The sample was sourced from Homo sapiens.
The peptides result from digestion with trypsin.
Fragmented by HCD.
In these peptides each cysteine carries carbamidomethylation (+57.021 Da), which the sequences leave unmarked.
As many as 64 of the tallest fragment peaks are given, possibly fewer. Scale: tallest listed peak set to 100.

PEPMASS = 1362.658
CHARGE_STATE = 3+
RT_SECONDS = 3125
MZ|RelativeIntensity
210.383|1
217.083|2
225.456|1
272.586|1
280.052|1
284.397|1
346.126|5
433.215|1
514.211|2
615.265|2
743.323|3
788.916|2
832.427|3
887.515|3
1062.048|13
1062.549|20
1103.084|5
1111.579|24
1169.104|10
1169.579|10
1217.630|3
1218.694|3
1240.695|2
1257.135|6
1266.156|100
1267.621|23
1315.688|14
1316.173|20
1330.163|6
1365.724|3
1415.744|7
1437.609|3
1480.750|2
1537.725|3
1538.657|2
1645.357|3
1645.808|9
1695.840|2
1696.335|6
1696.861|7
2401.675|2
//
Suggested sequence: SEEYSVTN[+0.9840]TDETVVPPDVPSYLSSQGTLSDRQETVVR (80%) or SEEYSVTNTDETVVPPDVPSYLSSQGTLSDRQETVVR picked at isotope +1 (5%)
Deamidation and a 13C precursor both add about 1 Da.
Taxon: Homo sapiens
Labelled peaks (best match): 1266.156 = y23++ | 1111.579 = y20++ | 1062.549 = y19++ M+1 | 1315.688 = y24++ | 1062.048 = y19++ | 1169.104 = y21++ | 1645.808 = y30++ | 1415.744 = y26++ | 1257.135 = y23-H2O++ | 1696.335 = y31++ | 346.126 = b3 | 1103.084 = y20-NH3++ | 1217.630 = y22++ | 887.515 = y7 | 1538.657 = b14-NH3 | 217.083 = b2